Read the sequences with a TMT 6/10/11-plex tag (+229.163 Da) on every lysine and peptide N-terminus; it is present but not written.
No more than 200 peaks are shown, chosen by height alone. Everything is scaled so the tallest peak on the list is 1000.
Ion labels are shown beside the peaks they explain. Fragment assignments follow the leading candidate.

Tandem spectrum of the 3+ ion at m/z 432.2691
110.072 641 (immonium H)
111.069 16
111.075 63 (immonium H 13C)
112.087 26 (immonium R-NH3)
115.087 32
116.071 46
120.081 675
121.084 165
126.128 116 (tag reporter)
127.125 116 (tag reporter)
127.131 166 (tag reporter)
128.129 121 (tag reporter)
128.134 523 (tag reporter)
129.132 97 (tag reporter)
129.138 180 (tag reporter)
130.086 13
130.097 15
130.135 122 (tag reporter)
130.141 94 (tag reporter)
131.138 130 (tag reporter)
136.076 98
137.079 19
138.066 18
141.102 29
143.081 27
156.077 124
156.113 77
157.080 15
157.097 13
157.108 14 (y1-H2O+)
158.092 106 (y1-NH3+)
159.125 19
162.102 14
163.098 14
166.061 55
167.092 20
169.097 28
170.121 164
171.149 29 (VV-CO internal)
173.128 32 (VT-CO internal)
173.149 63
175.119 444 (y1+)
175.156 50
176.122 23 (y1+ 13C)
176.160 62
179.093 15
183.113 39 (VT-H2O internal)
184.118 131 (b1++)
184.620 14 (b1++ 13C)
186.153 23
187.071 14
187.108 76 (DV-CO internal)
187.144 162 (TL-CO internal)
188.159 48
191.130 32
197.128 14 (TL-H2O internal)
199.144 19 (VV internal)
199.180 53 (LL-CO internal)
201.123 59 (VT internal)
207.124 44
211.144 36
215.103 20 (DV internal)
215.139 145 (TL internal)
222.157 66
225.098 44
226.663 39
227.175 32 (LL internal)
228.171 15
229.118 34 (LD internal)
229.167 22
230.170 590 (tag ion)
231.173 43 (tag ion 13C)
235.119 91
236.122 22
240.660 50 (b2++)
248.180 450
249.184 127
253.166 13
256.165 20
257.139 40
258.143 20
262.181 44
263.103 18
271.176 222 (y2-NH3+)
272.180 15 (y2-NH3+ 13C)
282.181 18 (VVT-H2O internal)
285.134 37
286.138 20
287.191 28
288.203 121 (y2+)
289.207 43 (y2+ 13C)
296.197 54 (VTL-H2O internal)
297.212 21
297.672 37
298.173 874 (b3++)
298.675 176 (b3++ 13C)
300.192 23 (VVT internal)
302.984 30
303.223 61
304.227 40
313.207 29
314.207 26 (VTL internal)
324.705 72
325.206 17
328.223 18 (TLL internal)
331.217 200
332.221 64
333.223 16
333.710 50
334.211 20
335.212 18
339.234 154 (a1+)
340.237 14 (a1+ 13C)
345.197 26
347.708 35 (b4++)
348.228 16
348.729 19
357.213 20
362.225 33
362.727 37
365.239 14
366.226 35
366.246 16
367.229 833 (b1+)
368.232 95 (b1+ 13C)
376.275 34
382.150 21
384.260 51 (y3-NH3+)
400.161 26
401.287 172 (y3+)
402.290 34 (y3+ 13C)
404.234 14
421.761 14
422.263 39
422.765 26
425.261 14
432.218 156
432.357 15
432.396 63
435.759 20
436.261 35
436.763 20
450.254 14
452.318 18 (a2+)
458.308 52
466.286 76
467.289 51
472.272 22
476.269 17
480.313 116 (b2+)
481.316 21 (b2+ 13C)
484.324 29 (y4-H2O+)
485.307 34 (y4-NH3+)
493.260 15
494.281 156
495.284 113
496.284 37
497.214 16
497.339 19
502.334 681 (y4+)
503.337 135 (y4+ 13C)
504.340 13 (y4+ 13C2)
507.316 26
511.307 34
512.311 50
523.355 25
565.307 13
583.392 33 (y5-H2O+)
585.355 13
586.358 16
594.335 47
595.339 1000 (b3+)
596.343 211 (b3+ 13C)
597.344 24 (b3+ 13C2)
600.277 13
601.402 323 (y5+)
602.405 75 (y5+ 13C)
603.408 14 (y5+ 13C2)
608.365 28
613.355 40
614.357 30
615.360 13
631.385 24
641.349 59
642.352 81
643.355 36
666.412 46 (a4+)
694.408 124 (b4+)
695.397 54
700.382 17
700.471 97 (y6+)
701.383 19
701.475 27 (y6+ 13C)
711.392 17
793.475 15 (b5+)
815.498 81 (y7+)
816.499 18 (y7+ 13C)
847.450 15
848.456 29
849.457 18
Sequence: HLDVVTLLR [high, 99%]
Calculated mass: 1293.7972 Da
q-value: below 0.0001
Neutral mass: 1293.785 Da

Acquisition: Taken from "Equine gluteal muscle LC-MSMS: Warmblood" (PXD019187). Sampled organism(s): Equus caballus. Sample details: strain: Warmblood; material: gluteus medius muscle; mixed groups: myofibrillar myopathy and control horses in one TMT10 set; extract: RIPA buffer protein extract, tryptic peptides. The digest was prepared with trypsin. MS instrument: Q Exactive HF.